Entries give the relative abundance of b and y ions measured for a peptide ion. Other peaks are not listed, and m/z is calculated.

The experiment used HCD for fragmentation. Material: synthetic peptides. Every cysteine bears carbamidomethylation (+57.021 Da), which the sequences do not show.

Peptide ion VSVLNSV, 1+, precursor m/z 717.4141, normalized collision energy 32
mz=286.176 int=100 b3
mz=187.108 int=85 b2
mz=205.118 int=41 y2
mz=399.260 int=37 b4
mz=319.161 int=33 y3
mz=600.335 int=26 b6
mz=513.303 int=22 b5
mz=432.245 int=11 y4
mz=118.086 int=7 y1

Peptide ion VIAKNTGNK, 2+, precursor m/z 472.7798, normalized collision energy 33
mz=732.400 int=100 y7
mz=147.113 int=27 y1
mz=213.160 int=24 b2
mz=423.246 int=24 y8^2
mz=533.268 int=24 y5
mz=661.363 int=20 y6
mz=366.704 int=19 y7^2
mz=845.484 int=10 y8
mz=419.225 int=9 y4
mz=798.447 int=5 b8
mz=261.156 int=4 y2
mz=318.177 int=4 y3
mz=331.185 int=3 y6^2
mz=684.404 int=3 b7

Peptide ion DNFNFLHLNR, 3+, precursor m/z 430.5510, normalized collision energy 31
mz=539.305 int=100 y4
mz=270.156 int=70 y4^2
mz=402.246 int=62 y3
mz=652.389 int=38 y5
mz=400.232 int=28 y6^2
mz=799.457 int=22 y6
mz=230.077 int=21 b2
mz=289.162 int=19 y2
mz=326.698 int=18 y5^2
mz=457.254 int=14 y7^2
mz=175.119 int=11 y1
mz=530.788 int=9 y8^2
mz=913.500 int=6 y7

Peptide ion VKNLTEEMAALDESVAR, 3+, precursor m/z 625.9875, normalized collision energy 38
mz=676.326 int=100 y6
mz=561.299 int=68 y5
mz=789.410 int=44 y7
mz=432.257 int=43 y4
mz=175.119 int=35 y1
mz=860.447 int=34 y8
mz=931.484 int=21 y9
mz=814.430 int=15 b7
mz=246.156 int=11 y2
mz=345.224 int=9 y3
mz=945.471 int=7 b8
mz=228.171 int=5 b2
mz=1087.545 int=5 b10
mz=342.214 int=4 b3
mz=455.298 int=4 b4
mz=685.388 int=4 b6
mz=1016.508 int=4 b9
mz=1062.525 int=4 y10
mz=473.239 int=3 b8^2
mz=544.276 int=3 b10^2
mz=556.345 int=3 b5
mz=407.719 int=2 b7^2

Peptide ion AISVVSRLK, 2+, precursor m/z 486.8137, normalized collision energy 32
mz=788.499 int=100 y7
mz=602.398 int=58 y5
mz=185.128 int=54 b2
mz=394.753 int=41 y7^2
mz=503.330 int=27 y4
mz=272.160 int=22 b3
mz=701.467 int=19 y6
mz=451.295 int=8 y8^2
mz=301.703 int=7 y5^2
mz=351.237 int=7 y6^2
mz=147.113 int=5 y1
mz=416.298 int=4 y3
mz=371.229 int=3 b4
mz=260.197 int=2 y2
mz=357.219 int=2 b7^2
mz=713.430 int=2 b7

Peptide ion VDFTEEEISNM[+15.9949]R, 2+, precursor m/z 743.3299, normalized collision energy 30
mz=523.229 int=100 y4
mz=894.399 int=87 y7
mz=1023.441 int=76 y8
mz=765.356 int=64 y6
mz=636.313 int=57 y5
mz=1124.489 int=54 y9
mz=215.103 int=41 b2
mz=362.171 int=21 b3
mz=436.197 int=21 y3
mz=463.219 int=14 b4
mz=1271.557 int=14 y10
mz=322.154 int=9 y2
mz=850.346 int=9 b7
mz=592.261 int=8 b5
mz=1386.584 int=8 y11
mz=175.119 int=7 y1
mz=562.748 int=2 y9^2
mz=721.304 int=2 b6
mz=963.431 int=2 b8

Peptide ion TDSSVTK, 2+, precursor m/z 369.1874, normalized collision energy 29
mz=521.293 int=100 y5
mz=248.160 int=78 y2
mz=636.320 int=64 y6
mz=217.082 int=43 b2
mz=147.113 int=32 y1
mz=434.261 int=17 y4
mz=347.229 int=16 y3
mz=490.214 int=3 b5

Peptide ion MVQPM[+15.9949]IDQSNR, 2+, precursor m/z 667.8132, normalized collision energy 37
mz=504.252 int=100 y4
mz=976.452 int=88 y8
mz=619.279 int=56 y5
mz=732.363 int=53 y6
mz=231.116 int=41 b2
mz=488.729 int=38 y8^2
mz=175.119 int=21 y1
mz=359.175 int=21 b3
mz=376.194 int=18 y3
mz=879.399 int=18 y7
mz=1104.510 int=9 y9
mz=289.162 int=6 y2

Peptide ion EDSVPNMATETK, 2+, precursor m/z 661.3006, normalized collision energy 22
mz=891.424 int=100 y8
mz=446.216 int=18 y8^2
mz=431.177 int=12 b4
mz=332.109 int=9 b3
mz=1077.525 int=5 y10
mz=245.077 int=3 b2
mz=478.251 int=3 y4
mz=549.288 int=3 y5
mz=990.492 int=3 y9

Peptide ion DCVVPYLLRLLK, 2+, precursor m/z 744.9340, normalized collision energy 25
mz=1015.666 int=100 y8
mz=375.133 int=64 b3
mz=474.202 int=27 b4
mz=276.065 int=19 b2
mz=687.421 int=16 y11^2
mz=1114.735 int=14 y9
mz=508.337 int=11 y8^2
mz=557.871 int=8 y9^2
mz=1213.803 int=4 y10
mz=147.113 int=3 y1
mz=607.405 int=3 y10^2
mz=615.339 int=3 b10^2
mz=642.466 int=3 y5
mz=918.614 int=3 y7
mz=1342.755 int=3 b11
mz=260.197 int=2 y2
mz=529.382 int=2 y4
mz=755.550 int=2 y6
mz=1229.671 int=2 b10
mz=373.281 int=1 y3
mz=558.797 int=1 b9^2
mz=671.881 int=1 b11^2
mz=847.402 int=1 b7

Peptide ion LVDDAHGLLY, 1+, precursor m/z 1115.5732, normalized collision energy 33
mz=708.331 int=100 b7
mz=821.415 int=83 b8
mz=651.310 int=43 b6
mz=934.499 int=43 b9
mz=602.330 int=32 y5
mz=514.251 int=8 b5
mz=443.214 int=7 b4
mz=673.367 int=7 y6
mz=903.421 int=5 y8
mz=788.394 int=4 y7
mz=213.160 int=3 b2

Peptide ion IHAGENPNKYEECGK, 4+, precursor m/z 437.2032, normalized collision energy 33
mz=251.150 int=100 b2
mz=562.756 int=66 y9^2
mz=375.506 int=62 y9^3
mz=785.313 int=50 y6
mz=364.165 int=47 y3
mz=508.251 int=42 b5
mz=379.209 int=39 b4
mz=622.250 int=34 y5
mz=514.229 int=31 y8^2
mz=322.187 int=30 b3
mz=493.208 int=29 y4
mz=204.134 int=26 y2
mz=147.113 int=16 y1
mz=457.208 int=16 y7^2
mz=913.408 int=13 y7
mz=1027.451 int=10 y8
mz=254.629 int=4 b5^2
mz=481.246 int=4 b9^2
mz=499.221 int=2 y13^3
mz=393.160 int=1 y6^2
mz=619.777 int=1 y10^2
mz=833.390 int=1 b8

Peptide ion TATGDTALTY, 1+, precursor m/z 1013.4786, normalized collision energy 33
mz=446.188 int=100 b5
mz=618.273 int=59 b7
mz=173.092 int=55 b2
mz=547.236 int=35 b6
mz=731.357 int=27 b8
mz=283.129 int=23 y2
mz=274.140 int=20 b3
mz=331.161 int=10 b4
mz=832.405 int=8 b9